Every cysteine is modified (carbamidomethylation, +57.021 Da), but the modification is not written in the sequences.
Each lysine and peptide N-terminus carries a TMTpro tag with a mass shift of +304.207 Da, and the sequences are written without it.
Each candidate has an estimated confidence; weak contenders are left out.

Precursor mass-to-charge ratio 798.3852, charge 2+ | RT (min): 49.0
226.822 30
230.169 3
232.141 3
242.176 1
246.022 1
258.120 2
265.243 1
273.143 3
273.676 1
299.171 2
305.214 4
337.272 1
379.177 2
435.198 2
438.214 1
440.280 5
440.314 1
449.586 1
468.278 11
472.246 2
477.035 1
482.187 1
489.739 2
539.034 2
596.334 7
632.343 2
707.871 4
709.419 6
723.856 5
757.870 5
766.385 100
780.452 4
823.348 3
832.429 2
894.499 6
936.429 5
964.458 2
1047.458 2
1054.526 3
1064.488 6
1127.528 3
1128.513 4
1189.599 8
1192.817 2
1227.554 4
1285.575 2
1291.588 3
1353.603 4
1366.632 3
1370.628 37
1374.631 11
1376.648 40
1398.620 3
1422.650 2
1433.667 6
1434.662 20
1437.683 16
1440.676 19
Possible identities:
- YQLANCYM(ox)GR, 90%
Calculated mass: 1594.7557 Da | Precursor error: +0.1 ppm | Share of listed intensity explained: 39% | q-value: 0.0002
Peaks accounted for:
226.822 30 unknown
230.169 3 unknown
232.141 3 y2
242.176 1 unknown
246.022 1 unknown
258.120 2 unknown
265.243 1 unknown
273.143 3 unknown
273.676 1 unknown
299.171 2 unknown
305.214 4 tag ion
337.272 1 unknown
379.177 2 y3
435.198 2 unknown
438.214 1 unknown
440.280 5 a1
440.314 1 unknown
449.586 1 unknown
468.278 11 b1
472.246 2 unknown
477.035 1 unknown
482.187 1 unknown
489.739 2 unknown
539.034 2 unknown
596.334 7 b2
632.343 2 unknown
707.871 4 unknown
709.419 6 b3
723.856 5 unknown
757.870 5 unknown
766.385 100 p-CH4SO²⁺
780.452 4 b4
823.348 3 y7-CH4SO
832.429 2 unknown
894.499 6 b5
936.429 5 y8-CH4SO
964.458 2 unknown
1047.458 2 unknown
1054.526 3 b6
1064.488 6 y9-CH4SO
1127.528 3 unknown
1128.513 4 y9
1189.599 8 unknown
1192.817 2 unknown
1227.554 4 unknown
1285.575 2 unknown
1291.588 3 unknown
1353.603 4 unknown
1366.632 3 unknown
1370.628 37 unknown
1374.631 11 unknown
1376.648 40 unknown
1398.620 3 unknown
1422.650 2 unknown
1433.667 6 unknown
1434.662 20 unknown
1437.683 16 unknown
1440.676 19 unknown

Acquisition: Proteolysis was carried out with trypsin. MS used: Orbitrap Fusion Lumos.